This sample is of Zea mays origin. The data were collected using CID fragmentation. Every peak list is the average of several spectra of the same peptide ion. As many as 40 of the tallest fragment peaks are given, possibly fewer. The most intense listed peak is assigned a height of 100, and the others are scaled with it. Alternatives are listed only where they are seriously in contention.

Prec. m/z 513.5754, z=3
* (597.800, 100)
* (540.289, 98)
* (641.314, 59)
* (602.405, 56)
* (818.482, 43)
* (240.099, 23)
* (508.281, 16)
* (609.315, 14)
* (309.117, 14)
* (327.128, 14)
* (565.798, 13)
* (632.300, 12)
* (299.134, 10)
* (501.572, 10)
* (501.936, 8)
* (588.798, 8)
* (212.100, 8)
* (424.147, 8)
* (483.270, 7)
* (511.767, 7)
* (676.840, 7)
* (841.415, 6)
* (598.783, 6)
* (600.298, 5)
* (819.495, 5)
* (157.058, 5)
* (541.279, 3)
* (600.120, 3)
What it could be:
  EGASDGGM(ox)SESVIRK (secure, 99%)
Modifications: oxidation on M8
Elemental formula: C60H103N19O26S
Theoretical neutral mass: 1537.7042 Da
Share of listed intensity explained: 85%
Bonds covered: 8 of 14
Marked peaks: b3-H2O = 240.099, b4-H2O = 327.128, y8^2 = 483.270, y10-CH4SO^2 = 508.281, y9^2 = 511.767, y10^2 = 540.289, y11-CH4SO^2 = 565.798, y11-H2O^2 = 588.798, y11^2 = 597.800, y5 = 602.405, y12-CH4SO^2 = 609.315, y12-H2O^2 = 632.300, y12^2 = 641.314, y13^2 = 676.840, y7 = 818.482, y7 13C = 819.495